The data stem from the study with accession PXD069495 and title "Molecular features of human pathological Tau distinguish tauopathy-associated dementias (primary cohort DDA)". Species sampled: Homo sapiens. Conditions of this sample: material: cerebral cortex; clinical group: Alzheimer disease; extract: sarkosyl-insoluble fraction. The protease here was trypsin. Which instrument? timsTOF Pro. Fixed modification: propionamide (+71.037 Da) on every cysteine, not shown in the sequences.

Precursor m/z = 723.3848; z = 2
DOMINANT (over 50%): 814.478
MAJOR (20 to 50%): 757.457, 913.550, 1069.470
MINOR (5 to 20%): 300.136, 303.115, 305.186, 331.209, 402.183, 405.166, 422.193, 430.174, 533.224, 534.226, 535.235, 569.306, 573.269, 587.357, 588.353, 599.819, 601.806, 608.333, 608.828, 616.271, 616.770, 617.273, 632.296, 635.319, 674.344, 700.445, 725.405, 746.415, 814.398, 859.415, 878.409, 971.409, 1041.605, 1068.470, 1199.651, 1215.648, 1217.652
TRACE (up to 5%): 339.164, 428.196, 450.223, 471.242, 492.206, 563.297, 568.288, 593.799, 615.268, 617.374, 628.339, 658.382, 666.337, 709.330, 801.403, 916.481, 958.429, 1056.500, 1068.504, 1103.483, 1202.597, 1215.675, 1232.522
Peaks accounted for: {"int(CQ)": 303.115, "int(VCQ)": 402.183, "b3": 405.166, "b4": 533.224, "y5": 587.357, "y11-NH3²⁺": 599.819, "y11²⁺": 608.333, "b5-NH3": 615.268, "b5": 632.296, "y6": 700.445, "y7": 757.457, "y8": 814.478, "b8": 859.415, "y9": 913.550, "y10": 1041.605, "y11": 1215.648}
Best candidate: MVCQVGGIEALVR - 99%
Chemical formula: C61H108N18O18S2 | Theoretical neutral mass: 1444.7530 Da | Share of listed intensity explained: 47% | Cleavages seen: 7 of 12 | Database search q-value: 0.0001 | From protein: Catenin beta-1 (CTNNB1, P35222) | Species: Homo sapiens | Specificity: one end was not made by the enzyme